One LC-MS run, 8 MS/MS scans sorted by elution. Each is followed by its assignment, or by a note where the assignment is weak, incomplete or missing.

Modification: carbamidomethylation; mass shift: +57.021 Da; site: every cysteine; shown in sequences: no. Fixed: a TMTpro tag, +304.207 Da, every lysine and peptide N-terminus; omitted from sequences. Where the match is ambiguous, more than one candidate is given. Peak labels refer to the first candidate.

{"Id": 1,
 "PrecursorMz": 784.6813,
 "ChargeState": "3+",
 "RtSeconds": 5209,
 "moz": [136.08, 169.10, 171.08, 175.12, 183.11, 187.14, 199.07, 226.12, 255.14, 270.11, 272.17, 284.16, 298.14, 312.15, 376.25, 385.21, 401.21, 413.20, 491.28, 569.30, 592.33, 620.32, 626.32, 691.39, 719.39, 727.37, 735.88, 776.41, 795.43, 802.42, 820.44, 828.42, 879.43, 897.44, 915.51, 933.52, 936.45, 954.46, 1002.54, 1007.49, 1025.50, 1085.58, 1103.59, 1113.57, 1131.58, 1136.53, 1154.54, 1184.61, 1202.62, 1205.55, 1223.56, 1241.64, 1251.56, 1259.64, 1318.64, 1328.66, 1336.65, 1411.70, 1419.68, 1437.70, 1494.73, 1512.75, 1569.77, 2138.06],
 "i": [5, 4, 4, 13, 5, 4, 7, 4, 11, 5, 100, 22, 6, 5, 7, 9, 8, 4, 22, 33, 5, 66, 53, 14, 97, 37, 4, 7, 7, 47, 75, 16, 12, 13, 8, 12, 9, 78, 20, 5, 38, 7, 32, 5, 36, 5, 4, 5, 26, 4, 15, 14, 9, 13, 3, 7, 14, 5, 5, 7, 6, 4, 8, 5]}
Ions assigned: 272.17 is y2 | 719.39 is b4 | 954.46 is y10-H3PO4 | 820.44 is b5 | 620.32 is b3 | 626.32 is y6 | 802.42 is b5-H2O | 1025.50 is y11-H3PO4 | 727.37 is y7 | 1131.58 is b8-H3PO4 | 569.30 is y5 | 1202.62 is b9-H3PO4 | 491.28 is b2 | 1002.54 is b7-H3PO4 | 828.42 is y8 | 691.39 is a4 | 897.44 is y9-H3PO4 | 1259.64 is b10-H3PO4 | 175.12 is y1 | 933.52 is b6 | 255.14 is y2-NH3 | 915.51 is b6-H2O | 401.21 is y3 | 376.25 is b1 | 298.14 is int(PAE) | 592.33 is a3 | 226.12 is int(GPA) | 1154.54 is y12-H3PO4 | 169.10 is int(PA)
Ranking:
1. ADEVTLS(ph)EAGS(ph)TTGPAEPR (firm)
Modified residues: phosphorylation on S7 and phosphorylation on S11
Error: -1.5 ppm
Protein: Paralemmin-1 (Palm, Q920Q0)
Observed mass: 2351.022 Da

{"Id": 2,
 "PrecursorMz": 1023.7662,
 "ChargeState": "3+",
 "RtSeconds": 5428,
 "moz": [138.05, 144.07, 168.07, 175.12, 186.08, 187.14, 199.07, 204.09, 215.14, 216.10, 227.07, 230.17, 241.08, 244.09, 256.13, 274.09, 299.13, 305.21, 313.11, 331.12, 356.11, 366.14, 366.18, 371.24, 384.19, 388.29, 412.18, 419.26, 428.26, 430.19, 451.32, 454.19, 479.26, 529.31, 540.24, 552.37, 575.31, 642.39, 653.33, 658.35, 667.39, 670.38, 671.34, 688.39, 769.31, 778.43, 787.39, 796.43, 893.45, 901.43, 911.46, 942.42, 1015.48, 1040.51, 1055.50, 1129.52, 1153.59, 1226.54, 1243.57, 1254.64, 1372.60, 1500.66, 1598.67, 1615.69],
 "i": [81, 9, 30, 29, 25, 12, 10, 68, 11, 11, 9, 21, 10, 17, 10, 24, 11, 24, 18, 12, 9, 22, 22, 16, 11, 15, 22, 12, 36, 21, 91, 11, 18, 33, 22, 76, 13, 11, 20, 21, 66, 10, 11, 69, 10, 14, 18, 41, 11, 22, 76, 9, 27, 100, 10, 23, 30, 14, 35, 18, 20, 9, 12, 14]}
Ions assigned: 688.39 is b4-H3PO4 | 428.26 is y4 | 1243.57 is y11 | 529.31 is y5 | 175.12 is y1 | 1015.48 is y9 | 305.21 is cleaved tag | 1129.52 is y10 | 901.43 is y8 | 658.35 is y6 | 1372.60 is y12 | 787.39 is y7 | 371.24 is y3 | 1226.54 is y11-NH3 | 1615.69 is y14 | 575.31 is b3-H3PO4 | 1598.67 is y14-NH3 | 419.26 is b1 | 1055.50 is b7-H3PO4 | 256.13 is int(TGP) | 942.42 is b6-H3PO4 | 1500.66 is y13
Ranking:
1. NSS(ph)LS(ph)SLSDVDQENNNNEETGPVR (speculative)
2. NSS(ph)LSS(ph)LSDVDQENNNNEETGPVR (speculative)
3. NS(ph)SLS(ph)SLSDVDQENNNNEETGPVR (speculative)
4. NS(ph)SLSS(ph)LSDVDQENNNNEETGPVR (speculative)
Too few site-determining ions to place the modification firmly.
Protein: Adenomatous polyposis coli protein (Apc, P70478)
Observed mass: 3068.277 Da

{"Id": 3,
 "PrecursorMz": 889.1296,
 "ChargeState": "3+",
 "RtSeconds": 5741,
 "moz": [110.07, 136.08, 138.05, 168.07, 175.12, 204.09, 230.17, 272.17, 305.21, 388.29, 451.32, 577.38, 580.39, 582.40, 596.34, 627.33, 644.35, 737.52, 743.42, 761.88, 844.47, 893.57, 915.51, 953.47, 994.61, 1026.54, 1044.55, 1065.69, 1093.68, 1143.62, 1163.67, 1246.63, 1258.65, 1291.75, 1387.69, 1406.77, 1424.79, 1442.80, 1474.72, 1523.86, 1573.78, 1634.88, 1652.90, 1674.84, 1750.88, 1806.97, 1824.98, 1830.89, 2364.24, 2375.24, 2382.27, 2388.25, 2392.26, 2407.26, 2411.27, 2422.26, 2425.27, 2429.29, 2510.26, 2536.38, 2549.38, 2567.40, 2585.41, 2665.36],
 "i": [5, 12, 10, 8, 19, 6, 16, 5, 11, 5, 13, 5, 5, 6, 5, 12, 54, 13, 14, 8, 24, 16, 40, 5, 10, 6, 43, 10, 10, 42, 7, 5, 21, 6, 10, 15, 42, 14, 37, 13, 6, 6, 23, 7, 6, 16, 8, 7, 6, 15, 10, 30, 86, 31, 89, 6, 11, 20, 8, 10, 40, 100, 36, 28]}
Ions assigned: 644.35 is y5 | 1044.55 is y9 | 1143.62 is y10 | 1424.79 is b8-H3PO4 | 915.51 is y8 | 1474.72 is y13 | 2665.36 is precursor | 844.47 is y7 | 1652.90 is b10-H3PO4 | 1258.65 is y11 | 175.12 is y1 | 893.57 is b3-H3PO4 | 743.42 is y6 | 1523.86 is b9-H3PO4 | 737.52 is b1 | 627.33 is y5-NH3 | 305.21 is cleaved tag | 994.61 is b4-H3PO4 | 1387.69 is y12 | 1093.68 is b5-H3PO4 | 1824.98 is b12-H3PO4 | 761.88 is b8^2 | 1674.84 is y15 | 1830.89 is y17-H3PO4 | 1750.88 is b10 | 1573.78 is y14 | 1026.54 is y9-H2O | 953.47 is b12-NH3^2 | 596.34 is b5^2
Ranking:
1. KSS(ph)TVSEDVEATVPMLQR (fair)
2. KS(ph)STVSEDVEATVPMLQR (speculative)
Too few site-determining ions to place the modification firmly.
Protein: Volume-regulated anion channel subunit LRRC8A (Lrrc8a, Q4V8I7)
Observed mass: 2664.367 Da

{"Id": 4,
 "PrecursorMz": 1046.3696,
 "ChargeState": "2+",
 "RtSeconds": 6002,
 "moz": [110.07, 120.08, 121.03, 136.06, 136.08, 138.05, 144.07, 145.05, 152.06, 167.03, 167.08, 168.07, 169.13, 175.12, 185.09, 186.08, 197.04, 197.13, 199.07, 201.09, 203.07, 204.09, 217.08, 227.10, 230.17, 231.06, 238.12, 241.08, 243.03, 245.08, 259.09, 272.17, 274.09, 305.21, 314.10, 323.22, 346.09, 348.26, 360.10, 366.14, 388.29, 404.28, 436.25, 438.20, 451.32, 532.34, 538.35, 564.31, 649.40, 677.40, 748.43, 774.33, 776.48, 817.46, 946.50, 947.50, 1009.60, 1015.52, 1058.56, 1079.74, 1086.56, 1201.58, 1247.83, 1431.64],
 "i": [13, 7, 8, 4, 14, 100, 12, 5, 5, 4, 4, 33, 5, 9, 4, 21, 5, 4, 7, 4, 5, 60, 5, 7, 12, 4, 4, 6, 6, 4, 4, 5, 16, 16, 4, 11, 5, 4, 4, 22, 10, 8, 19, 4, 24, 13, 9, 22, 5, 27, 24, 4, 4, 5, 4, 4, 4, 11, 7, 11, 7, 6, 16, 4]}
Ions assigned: 677.40 is b3 | 748.43 is b4 | 564.31 is b2 | 436.25 is b1 | 305.21 is cleaved tag | 649.40 is a3 | 203.07 is y2-H2O | 817.46 is b5-H3PO4 | 947.50 is b6-H3PO4 isotope | 946.50 is b6-H3PO4
Ranking:
1. MQLAS(ph)ES(ph)ADDDDEDS (tentative)
2. MQLAS(ph)ESADDDDEDS(ph) (speculative)
3. MQLASES(ph)ADDDDEDS(ph) (speculative)
Too few site-determining ions to place the modification firmly.
Observed mass: 2090.725 Da

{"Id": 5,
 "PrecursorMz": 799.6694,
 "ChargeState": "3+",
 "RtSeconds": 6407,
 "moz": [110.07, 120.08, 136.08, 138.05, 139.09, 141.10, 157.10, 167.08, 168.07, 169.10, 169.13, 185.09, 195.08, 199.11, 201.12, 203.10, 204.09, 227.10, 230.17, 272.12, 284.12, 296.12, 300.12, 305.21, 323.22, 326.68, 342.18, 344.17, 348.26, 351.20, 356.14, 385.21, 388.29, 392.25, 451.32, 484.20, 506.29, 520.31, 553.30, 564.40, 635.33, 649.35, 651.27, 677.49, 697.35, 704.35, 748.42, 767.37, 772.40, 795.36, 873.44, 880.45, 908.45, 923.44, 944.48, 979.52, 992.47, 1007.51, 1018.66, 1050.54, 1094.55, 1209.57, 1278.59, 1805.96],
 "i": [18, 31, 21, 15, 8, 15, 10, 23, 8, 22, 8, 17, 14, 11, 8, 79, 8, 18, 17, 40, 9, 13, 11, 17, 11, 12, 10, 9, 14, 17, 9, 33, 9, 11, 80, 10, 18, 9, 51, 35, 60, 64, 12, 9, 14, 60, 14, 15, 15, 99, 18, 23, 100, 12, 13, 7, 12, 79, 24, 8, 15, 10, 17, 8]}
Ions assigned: 908.45 is b5 | 795.36 is b4 | 203.10 is y2 | 1007.51 is b6 | 635.33 is b3 | 553.30 is y6-H3PO4 | 272.12 is y3-H3PO4 | 385.21 is y4-H3PO4 | 880.45 is a5 | 169.10 is int(PA) | 227.10 is int(PE) | 506.29 is b2 | 1278.59 is b9-H3PO4 | 185.09 is y2-H2O | 305.21 is cleaved tag | 141.10 is int(PA-CO) | 1094.55 is b7 | 767.37 is a4 | 697.35 is y8-H3PO4 | 923.44 is y10-H3PO4 | 651.27 is y6 | 392.25 is b1 | 199.11 is int(PE-CO) | 1209.57 is b8 | 284.12 is int(PEG) | 979.52 is a6
Ranking:
1. SNECLVSDS(ph)PEGSPALS(ph)PS (firm)
Modified residues: phosphorylation on S9 and phosphorylation on S17
Error: +2.0 ppm
Observed mass: 2395.986 Da

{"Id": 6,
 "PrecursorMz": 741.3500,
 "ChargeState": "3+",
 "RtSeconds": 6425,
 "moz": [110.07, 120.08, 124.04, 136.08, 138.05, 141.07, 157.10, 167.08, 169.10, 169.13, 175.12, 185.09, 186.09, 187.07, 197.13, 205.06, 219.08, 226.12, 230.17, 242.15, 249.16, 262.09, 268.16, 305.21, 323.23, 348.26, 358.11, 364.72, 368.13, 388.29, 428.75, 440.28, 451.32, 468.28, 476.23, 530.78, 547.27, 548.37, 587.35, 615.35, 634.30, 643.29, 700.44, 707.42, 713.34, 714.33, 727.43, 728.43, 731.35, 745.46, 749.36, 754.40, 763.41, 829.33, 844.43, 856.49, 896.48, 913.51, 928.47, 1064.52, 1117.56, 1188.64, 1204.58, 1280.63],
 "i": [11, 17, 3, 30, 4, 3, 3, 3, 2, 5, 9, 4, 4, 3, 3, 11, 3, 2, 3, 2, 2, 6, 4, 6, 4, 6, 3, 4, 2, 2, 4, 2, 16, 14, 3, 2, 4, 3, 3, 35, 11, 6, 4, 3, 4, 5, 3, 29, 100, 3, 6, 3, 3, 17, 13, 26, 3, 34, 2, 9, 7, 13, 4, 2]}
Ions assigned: 731.35 is y7-H3PO4 | 615.35 is b2 | 913.51 is b5 | 136.08 is imm Y | 728.43 is b3 | 856.49 is b4 | 829.33 is y7 | 120.08 is imm F | 468.28 is b1 | 844.43 is y8-H3PO4 | 205.06 is int(GM(ox)) | 634.30 is y6-H3PO4 | 175.12 is y1 | 1064.52 is y10-H3PO4 | 1117.56 is b7 | 262.09 is int(GM(ox)G) | 305.21 is cleaved tag | 700.44 is a3 | 186.09 is int(QG) | 185.09 is int(PS) | 547.27 is y5-H3PO4 | 167.08 is int(PS-H2O) | 587.35 is a2 | 896.48 is b5-NH3 | 476.23 is y4-H3PO4 | 157.10 is int(PS-CO) | 368.13 is int(M(ox)GY) | 1280.63 is b8 | 242.15 is int(LQ) | 440.28 is a1
Ranking:
1. YFLQGM(ox)GYIPSAS(ph)MTR (fair)
2. YFLQGM(ox)GYIPSASMT(ph)R (speculative)
Too few site-determining ions to place the modification firmly.
Observed mass: 2221.028 Da

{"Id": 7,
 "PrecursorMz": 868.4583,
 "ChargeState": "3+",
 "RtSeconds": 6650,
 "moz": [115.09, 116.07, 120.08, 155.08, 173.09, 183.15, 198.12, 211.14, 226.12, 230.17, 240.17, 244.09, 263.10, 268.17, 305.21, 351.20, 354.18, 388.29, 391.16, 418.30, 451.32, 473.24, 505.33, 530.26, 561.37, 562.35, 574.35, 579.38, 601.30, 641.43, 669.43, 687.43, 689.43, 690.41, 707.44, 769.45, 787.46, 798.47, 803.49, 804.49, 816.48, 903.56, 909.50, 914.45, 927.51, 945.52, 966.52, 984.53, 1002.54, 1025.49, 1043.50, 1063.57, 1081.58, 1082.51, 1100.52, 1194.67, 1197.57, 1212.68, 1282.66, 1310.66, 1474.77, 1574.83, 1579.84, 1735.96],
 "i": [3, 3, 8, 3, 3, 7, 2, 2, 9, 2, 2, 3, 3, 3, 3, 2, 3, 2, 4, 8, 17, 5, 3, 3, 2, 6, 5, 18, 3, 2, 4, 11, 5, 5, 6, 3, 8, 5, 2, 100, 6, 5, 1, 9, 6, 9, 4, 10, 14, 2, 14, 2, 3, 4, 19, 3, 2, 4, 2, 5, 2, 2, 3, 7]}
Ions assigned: 804.49 is y4 | 1100.52 is b7 | 579.38 is y2 | 451.32 is y1 | 1002.54 is b7-H3PO4 | 1043.50 is b6 | 687.43 is b4-H3PO4 | 914.45 is b5 | 945.52 is b6-H3PO4 | 226.12 is int(PQ) | 787.46 is y4-NH3 | 120.08 is imm F | 418.30 is b1 | 183.15 is int(PL-CO) | 707.44 is y3 | 562.35 is y2-NH3 | 816.48 is b5-H3PO4 | 574.35 is b3-H3PO4 | 473.24 is int(PLFD) | 689.43 is y3-H2O | 1310.66 is b9 | 690.41 is y3-NH3 | 903.56 is y5 | 1212.68 is b9-H3PO4 | 966.52 is y14^2 | 391.16 is int(FDQ) | 1082.51 is b7-H2O | 244.09 is int(DQ) | 305.21 is cleaved tag | 354.18 is int(PQQ) | 263.10 is int(FD) | 601.30 is int(PLFDQ) | 268.17 is int(GPL) | 155.08 is int(GP) | 505.33 is b2 | 211.14 is int(PL) | 1474.77 is b11-H3PO4 | 198.12 is int(PQ-CO) | 1282.66 is a9 | 1025.49 is b6-H2O | 1197.57 is b8 | 561.37 is y2-H2O
Ranking:
1. LSS(ph)IEEGPLFDQVPQQK (firm)
Modified residues: phosphorylation on S3
Error: -0.4 ppm
Protein: Microtubule-associated protein (Map4, A0A8I5ZRQ1)
Observed mass: 2602.353 Da

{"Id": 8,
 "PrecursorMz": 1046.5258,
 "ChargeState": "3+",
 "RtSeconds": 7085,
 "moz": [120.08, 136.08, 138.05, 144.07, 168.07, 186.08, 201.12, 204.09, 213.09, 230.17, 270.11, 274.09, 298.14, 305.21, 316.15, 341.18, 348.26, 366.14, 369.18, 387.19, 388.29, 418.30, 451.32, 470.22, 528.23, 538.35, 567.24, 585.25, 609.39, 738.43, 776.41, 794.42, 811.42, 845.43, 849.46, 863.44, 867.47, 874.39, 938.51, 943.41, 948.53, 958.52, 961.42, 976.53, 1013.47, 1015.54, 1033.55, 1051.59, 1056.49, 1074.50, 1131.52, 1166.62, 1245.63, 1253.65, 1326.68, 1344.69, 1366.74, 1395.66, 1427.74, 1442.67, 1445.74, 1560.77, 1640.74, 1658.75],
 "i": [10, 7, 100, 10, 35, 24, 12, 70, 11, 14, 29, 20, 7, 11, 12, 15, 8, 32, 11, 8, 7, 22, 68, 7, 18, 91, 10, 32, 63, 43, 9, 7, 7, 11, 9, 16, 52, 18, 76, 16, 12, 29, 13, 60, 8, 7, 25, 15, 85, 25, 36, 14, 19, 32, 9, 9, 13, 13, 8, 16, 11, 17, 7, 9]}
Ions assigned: 538.35 is y2 | 1056.49 is b7-H2O | 938.51 is y6 | 451.32 is y1 | 609.39 is y3 | 976.53 is b7-H3PO4 | 867.47 is y5 | 738.43 is y4 | 1131.52 is b8 | 1253.65 is y9 | 270.11 is int(GPD) | 1033.55 is b8-H3PO4 | 1074.50 is b7 | 418.30 is b1 | 1245.63 is b10-H3PO4 | 874.39 is b5 | 528.23 is int(PDVTD) | 1560.77 is b13-H3PO4 | 863.44 is b6-H3PO4 | 1442.67 is b11 | 943.41 is b6-H2O | 1051.59 is y7 | 1166.62 is y8 | 961.42 is b6 | 1366.74 is y10 | 201.12 is int(SI) | 316.15 is int(DSI) | 305.21 is cleaved tag | 213.09 is int(PD) | 369.18 is int(GPDV) | 1445.74 is b12-H3PO4 | 849.46 is y5-H2O | 1658.75 is b13 | 776.41 is b5-H3PO4 | 1344.69 is b11-H3PO4 | 387.19 is int(SDIA) | 298.14 is int(DSI-H2O) | 1640.74 is b13-H2O
Ranking:
1. LSS(ph)SDSIGPDVTDILSDIAEEASK (tentative)
2. LS(ph)SSDSIGPDVTDILSDIAEEASK (speculative)
3. LSSS(ph)DSIGPDVTDILSDIAEEASK (speculative)
Too few site-determining ions to place the modification firmly.
Protein: Mediator of RNA polymerase II transcription subunit 1 (Med1, D3ZRN2)
Observed mass: 3136.556 Da

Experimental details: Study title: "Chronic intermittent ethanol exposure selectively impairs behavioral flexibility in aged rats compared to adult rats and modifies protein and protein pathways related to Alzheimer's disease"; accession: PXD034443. In terms of species, the sample is from Rattus norvegicus. Peptides were produced with trypsin as the protease. Instrument of acquisition: Q Exactive HF.